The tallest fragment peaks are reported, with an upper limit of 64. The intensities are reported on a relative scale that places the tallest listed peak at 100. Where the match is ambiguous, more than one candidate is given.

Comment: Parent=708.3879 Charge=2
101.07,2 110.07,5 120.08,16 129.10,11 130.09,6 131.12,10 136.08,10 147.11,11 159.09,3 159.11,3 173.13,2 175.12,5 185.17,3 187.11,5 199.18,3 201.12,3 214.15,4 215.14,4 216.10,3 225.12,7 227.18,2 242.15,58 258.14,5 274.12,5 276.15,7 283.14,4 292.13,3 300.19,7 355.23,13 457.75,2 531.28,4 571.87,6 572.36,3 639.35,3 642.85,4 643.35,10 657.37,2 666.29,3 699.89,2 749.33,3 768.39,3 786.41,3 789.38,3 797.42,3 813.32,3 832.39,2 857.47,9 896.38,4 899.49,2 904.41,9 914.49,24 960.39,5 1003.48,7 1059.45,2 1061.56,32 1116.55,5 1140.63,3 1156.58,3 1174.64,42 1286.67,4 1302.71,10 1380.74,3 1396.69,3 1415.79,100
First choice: IQIFGPNKLEEK
Confidence: 45%
Alternative assignments: LQIFGPNKLEEK (prob. 45%)
Assignments for the first candidate:
101.07,2[immonium Q] 110.07,5[none] 120.08,16[immonium F] 129.10,11[y1-H2O] 130.09,6[y1-NH3] 131.12,10[none] 136.08,10[none] 147.11,11[y1] 159.09,3[none] 159.11,3[none] 173.13,2[none] 175.12,5[none] 185.17,3[none] 187.11,5[none] 199.18,3[none] 201.12,3[none] 214.15,4[a2] 215.14,4[none] 216.10,3[none] 225.12,7[b2-NH3] 227.18,2[none] 242.15,58[b2] 258.14,5[y2-H2O] 274.12,5[none] 276.15,7[y2] 283.14,4[none] 292.13,3[none] 300.19,7[none] 355.23,13[b3] 457.75,2[y8++] 531.28,4[y9++] 571.87,6[none] 572.36,3[none] 639.35,3[b6-NH3] 642.85,4[y11-H2O++] 643.35,10[y11-NH3++] 657.37,2[none] 666.29,3[none] 699.89,2[prec-NH3++] 749.33,3[none] 768.39,3[none] 786.41,3[none] 789.38,3[none] 797.42,3[none] 813.32,3[none] 832.39,2[none] 857.47,9[y7] 896.38,4[none] 899.49,2[none] 904.41,9[none] 914.49,24[y8] 960.39,5[none] 1003.48,7[none] 1059.45,2[none] 1061.56,32[y9] 1116.55,5[none] 1140.63,3[none] 1156.58,3[none] 1174.64,42[y10] 1286.67,4[none] 1302.71,10[y11] 1380.74,3[none] 1396.69,3[none] 1415.79,100[prec]

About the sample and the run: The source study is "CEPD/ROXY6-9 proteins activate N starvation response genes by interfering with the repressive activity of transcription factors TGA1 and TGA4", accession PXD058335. organism=Arabidopsis thaliana. Experimental condition: strain: Col-0; material: root; treatment: biotin 150 µM, 1 h; extract: streptavidin pull-down of biotinylated proteins. The enzyme used for digestion was trypsin. Note that the instrument was Q Exactive HF. Multiply charged fragments may be listed at their singly charged m/z, since the data were charge-deconvoluted.